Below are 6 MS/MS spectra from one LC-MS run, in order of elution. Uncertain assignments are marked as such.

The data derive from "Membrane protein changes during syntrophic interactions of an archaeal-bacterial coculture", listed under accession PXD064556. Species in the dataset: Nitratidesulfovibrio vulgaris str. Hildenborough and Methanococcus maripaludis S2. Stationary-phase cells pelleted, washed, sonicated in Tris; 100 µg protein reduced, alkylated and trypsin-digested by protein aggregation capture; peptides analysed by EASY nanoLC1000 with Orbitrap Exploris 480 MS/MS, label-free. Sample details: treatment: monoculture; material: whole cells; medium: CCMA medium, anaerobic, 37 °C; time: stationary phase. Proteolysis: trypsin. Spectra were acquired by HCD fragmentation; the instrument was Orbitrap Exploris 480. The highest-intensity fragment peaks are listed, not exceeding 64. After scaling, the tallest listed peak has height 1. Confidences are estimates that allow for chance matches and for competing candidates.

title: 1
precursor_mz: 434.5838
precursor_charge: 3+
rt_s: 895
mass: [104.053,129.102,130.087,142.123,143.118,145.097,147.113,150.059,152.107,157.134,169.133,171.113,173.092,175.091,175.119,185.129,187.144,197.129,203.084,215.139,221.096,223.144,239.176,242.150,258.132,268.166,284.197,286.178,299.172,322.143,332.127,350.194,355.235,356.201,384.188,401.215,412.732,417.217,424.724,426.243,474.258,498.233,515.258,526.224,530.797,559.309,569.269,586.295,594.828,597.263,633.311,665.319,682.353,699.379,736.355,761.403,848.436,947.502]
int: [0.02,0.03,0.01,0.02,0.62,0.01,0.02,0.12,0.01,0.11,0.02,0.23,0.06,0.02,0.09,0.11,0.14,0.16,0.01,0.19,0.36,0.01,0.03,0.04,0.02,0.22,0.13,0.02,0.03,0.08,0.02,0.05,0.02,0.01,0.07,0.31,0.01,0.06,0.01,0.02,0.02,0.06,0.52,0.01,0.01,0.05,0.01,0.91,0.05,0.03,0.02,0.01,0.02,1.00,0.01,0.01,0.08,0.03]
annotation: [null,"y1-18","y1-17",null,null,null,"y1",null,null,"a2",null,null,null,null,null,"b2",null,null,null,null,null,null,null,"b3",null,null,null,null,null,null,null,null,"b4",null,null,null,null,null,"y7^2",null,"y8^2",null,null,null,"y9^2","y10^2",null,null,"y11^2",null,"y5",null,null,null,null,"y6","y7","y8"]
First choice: LAGLVSKEEVEK (45%); LAGIVSKEEVEK (45%)
Mass alone cannot separate the I and L versions.
Apparently also in the isolation window: GILANPER/2 at m/z 435.25, with 171.113 -> b2, 175.119 -> y1, 284.197 -> b3, 401.215 -> y3, 515.258 -> y4, 586.295 -> y5, 699.379 -> y6

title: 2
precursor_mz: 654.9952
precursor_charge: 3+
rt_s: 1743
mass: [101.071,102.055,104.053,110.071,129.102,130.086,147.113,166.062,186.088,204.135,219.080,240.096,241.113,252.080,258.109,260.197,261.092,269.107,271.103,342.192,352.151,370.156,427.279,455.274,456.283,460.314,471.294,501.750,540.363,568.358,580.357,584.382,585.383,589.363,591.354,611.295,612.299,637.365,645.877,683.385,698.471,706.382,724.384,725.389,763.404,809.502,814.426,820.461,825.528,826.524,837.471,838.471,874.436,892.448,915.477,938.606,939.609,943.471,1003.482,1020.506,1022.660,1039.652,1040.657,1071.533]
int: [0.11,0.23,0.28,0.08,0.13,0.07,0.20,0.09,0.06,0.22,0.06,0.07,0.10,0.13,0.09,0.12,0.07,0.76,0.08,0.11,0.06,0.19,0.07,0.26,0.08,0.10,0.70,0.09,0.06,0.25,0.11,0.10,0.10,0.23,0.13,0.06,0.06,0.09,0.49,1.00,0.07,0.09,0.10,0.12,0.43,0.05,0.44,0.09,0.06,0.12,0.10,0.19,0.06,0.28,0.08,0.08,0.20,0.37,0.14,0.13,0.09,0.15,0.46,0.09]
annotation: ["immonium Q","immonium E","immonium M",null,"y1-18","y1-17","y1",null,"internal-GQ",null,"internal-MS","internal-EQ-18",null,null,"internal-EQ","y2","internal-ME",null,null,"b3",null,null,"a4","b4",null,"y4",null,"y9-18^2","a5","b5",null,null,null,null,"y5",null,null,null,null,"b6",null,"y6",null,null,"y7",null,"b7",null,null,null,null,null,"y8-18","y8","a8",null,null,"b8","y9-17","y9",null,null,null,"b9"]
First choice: RGQILDMEQEGDMSIIK (99%)
Apparently also in the isolation window: MHTLQLLPGIGK/2 at m/z 654.38, with 204.135 -> y2, 269.107 -> b2, 370.156 -> b3, 471.294 -> y5, 584.382 -> y6, 611.295 -> b5, 724.384 -> b6, 837.471 -> b7, 938.606 -> y9, 1039.652 -> y10

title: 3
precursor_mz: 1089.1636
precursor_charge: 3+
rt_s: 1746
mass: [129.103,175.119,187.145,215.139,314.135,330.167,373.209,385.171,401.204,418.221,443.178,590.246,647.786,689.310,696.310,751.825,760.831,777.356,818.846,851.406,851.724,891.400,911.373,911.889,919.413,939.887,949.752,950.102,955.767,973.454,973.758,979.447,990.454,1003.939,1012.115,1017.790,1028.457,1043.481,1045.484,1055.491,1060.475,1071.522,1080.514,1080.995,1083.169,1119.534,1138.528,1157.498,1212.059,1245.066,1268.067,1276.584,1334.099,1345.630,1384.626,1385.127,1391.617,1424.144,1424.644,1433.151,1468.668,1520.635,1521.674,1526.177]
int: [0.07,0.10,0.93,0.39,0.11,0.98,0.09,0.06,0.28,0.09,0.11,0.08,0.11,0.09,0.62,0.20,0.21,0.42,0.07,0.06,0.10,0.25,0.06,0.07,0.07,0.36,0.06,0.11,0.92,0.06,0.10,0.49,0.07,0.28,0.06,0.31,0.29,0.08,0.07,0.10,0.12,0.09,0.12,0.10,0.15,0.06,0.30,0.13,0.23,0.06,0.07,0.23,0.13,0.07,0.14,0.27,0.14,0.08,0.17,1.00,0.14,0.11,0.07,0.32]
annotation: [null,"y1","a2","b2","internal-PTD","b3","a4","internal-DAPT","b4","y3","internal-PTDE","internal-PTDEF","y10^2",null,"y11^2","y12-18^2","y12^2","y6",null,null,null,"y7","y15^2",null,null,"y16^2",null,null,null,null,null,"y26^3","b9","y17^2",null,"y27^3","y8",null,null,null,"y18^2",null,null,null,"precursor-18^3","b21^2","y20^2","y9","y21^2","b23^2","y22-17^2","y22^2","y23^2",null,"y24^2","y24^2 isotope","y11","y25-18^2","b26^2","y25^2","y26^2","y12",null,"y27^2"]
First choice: TLDAPTDEFVGLKGGEDEPHEHNPMMGWR (99%)

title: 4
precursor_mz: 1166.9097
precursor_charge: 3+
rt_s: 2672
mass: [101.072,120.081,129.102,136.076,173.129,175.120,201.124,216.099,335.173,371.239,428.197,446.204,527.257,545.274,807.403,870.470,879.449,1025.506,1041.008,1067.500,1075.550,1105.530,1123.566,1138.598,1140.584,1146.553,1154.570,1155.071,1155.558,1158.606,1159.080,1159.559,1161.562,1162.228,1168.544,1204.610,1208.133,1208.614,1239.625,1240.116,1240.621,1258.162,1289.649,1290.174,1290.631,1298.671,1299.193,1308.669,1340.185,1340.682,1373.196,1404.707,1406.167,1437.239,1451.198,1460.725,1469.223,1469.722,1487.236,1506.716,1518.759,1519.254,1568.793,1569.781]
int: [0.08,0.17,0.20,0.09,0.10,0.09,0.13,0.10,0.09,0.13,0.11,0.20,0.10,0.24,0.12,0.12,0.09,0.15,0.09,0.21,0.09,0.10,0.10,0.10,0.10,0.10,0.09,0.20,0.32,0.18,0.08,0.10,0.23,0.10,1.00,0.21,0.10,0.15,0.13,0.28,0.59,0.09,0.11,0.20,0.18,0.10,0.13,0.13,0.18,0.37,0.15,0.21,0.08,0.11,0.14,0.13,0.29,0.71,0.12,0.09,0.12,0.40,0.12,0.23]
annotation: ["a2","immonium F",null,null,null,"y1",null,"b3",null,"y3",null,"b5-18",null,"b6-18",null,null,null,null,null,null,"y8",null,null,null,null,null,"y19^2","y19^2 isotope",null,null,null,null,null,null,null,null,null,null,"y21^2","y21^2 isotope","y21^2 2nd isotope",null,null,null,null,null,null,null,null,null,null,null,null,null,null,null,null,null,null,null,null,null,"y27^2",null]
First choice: AGSFTVEETVAVVETAEGEKEIM(+15.99)MMQKWPVR (50%); AGSFTVEETVAVVETAEGEKEIMM(+15.99)MQKWPVR (5%); AGSFTVEETVAVVETAEGEKEIMMM(+15.99)QKWPVR (5%)
The site of the modification is ambiguous.

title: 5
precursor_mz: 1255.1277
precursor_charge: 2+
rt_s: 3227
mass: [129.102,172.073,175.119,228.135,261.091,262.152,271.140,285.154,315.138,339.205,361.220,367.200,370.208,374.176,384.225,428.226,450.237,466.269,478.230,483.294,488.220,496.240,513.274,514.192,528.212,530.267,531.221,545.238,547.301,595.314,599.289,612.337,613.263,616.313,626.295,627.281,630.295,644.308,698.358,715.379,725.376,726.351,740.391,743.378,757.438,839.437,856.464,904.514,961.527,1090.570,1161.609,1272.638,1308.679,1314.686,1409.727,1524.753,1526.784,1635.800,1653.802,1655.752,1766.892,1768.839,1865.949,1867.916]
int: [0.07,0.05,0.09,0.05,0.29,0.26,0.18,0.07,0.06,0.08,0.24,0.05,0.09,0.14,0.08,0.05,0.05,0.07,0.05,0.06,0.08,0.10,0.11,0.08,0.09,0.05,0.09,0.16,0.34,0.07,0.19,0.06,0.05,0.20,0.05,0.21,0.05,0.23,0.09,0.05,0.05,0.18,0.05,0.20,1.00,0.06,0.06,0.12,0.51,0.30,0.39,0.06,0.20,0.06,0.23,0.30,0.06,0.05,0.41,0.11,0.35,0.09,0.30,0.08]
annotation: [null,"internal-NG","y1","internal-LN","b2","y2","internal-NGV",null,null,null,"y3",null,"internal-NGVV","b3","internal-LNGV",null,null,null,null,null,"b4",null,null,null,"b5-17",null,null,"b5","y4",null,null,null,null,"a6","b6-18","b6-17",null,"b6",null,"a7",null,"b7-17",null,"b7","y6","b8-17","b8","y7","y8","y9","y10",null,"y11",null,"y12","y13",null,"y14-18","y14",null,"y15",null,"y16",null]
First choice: MELNGVVIEDTFAEGFPIWVSR (99%)

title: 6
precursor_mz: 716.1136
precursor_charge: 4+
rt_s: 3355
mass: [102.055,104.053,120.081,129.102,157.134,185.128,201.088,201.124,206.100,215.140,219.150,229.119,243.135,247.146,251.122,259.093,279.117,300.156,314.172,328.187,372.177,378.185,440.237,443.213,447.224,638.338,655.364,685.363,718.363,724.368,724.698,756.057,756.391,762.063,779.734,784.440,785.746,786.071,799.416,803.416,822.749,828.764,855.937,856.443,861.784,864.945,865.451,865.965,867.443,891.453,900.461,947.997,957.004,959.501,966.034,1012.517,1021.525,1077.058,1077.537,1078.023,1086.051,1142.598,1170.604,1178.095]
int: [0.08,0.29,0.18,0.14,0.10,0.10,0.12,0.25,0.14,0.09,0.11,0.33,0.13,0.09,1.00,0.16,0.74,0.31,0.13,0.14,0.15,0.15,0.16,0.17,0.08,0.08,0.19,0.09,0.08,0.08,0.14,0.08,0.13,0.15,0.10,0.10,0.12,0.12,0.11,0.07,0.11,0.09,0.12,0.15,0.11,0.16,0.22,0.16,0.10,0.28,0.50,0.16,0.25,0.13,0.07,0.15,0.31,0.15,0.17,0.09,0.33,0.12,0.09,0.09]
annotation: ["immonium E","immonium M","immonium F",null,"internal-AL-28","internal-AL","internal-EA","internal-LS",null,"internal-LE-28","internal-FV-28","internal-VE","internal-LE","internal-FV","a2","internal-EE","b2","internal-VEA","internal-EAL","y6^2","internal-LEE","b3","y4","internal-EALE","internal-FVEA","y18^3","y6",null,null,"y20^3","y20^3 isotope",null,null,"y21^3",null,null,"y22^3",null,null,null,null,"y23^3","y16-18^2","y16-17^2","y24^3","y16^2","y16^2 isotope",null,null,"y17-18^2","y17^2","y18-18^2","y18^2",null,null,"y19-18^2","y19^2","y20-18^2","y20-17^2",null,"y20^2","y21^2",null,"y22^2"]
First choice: MFVEALEEIAM(+15.99)DIAKEAADLSKHAGR (90%)